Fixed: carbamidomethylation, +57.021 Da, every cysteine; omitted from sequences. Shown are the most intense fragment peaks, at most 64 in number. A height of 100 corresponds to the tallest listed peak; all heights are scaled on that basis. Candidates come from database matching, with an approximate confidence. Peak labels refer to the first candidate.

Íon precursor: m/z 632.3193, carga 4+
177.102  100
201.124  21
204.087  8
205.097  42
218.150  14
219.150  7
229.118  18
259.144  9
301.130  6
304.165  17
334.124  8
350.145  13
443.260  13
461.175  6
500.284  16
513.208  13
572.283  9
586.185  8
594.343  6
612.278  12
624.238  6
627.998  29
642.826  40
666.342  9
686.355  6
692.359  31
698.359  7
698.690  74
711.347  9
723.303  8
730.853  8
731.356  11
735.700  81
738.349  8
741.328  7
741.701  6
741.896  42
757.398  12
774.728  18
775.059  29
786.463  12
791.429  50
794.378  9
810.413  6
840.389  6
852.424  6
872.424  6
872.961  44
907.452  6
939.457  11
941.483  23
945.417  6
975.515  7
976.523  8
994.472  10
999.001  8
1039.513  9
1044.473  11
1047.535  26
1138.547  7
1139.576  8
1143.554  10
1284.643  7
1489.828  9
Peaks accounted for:
218.150: y2 +AK
443.260: y5 +PGA
500.284: y6 +G
686.355: y7 +W
757.398: y8 +A
872.424: y9 +D
1284.643: y13
642.826: y13^2
692.359: y14^2 +V
741.896: y15^2 +V
791.429: y16^2 +V
872.961: y17^2 +Y
941.483: y18^2 +H
627.998: y18^3
999.001: y19^2 +D
666.342: y19^3
1047.535: y20^2 +P
698.690: y20^3
741.701: y21^3 +E
774.728: y22^3 +V
205.097: b2 +GF
304.165: b3 +V
945.417: b8
1044.473: b9 +V
1143.554: b10 +V
572.283: b10^2
201.124: y2-NH3
1139.576: y11-NH3
177.102: a2
229.118: internal VE
301.130: internal HY
350.145: internal PDH
513.208: internal PDHY
612.278: internal PDHYV
711.347: internal PDHYVV
775.059: y22^3 13C
Peptide call: GFVEPDHYVVVGAQRDAWGPGAAK
Confidence: 0.99
Lower-ranked matches: none
Modifications: none; Elemental formula: C115H168N32O33; Error: +1.2 ppm; Source protein: Transferrin receptor protein 1 (TFRC, P02786); Organism: Homo sapiens; Observed mass: 2525.248 Da; Stretches of unproven order: G1-F2, G12-R15, P20-A22, A23-K24

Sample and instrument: Source species: Homo sapiens. Recorded for this sample: strain: U2OS; treatment: hydroxyurea; time: 24 h; extract: His10-SUMO-2 conjugate purification (denaturing). Proteins were digested with trypsin. Fragmentation mode: HCD.